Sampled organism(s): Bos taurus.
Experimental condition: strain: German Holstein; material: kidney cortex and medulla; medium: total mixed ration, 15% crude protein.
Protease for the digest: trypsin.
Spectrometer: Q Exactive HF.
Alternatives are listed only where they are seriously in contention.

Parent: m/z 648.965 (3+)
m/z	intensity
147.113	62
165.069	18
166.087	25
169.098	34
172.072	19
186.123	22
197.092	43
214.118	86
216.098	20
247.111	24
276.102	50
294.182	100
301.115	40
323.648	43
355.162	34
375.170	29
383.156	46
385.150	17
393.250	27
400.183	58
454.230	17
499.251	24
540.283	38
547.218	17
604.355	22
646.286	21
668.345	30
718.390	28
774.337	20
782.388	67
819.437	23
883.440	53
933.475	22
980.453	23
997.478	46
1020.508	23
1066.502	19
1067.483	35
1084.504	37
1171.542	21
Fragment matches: [(147.113, "y1"), (172.072, "int NG"), (186.123, "a2"), (197.092, "b2-NH3"), (214.118, "b2"), (216.098, "int QS"), (247.111, "int VM(ox)"), (276.102, "int M(ox)Q"), (294.182, "y2"), (301.115, "int NGE"), (375.170, "int VM(ox)Q"), (383.156, "b4-NH3"), (393.250, "y3"), (400.183, "b4"), (499.251, "b5"), (540.283, "y4"), (646.286, "b6"), (668.345, "y5"), (718.390, "y6-CH4SO"), (774.337, "b7"), (782.388, "y6"), (819.437, "y7-CH4SO"), (883.440, "y7"), (933.475, "y8-CH4SO"), (980.453, "y8-NH3"), (997.478, "y8"), (1020.508, "y9-CH4SO"), (1066.502, "y9-H2O"), (1067.483, "y9-NH3"), (1084.504, "y9"), (1171.542, "y10")]
Rank 1: VNGEVM(ox)QSSNTNQM(ox)VFK
Posterior probability: 99%
Molecular formula: C79H129N23O30S2
Monoisotopic mass: 1943.8717 Da
Protein match: Oxaloacetate tautomerase FAHD2A, mitochondrial (FAHD2A, F1MLX0)
Taxon: Bos taurus
Observed mass: 1943.873 Da
Stretches of unproven order: V1-N2, G3-E4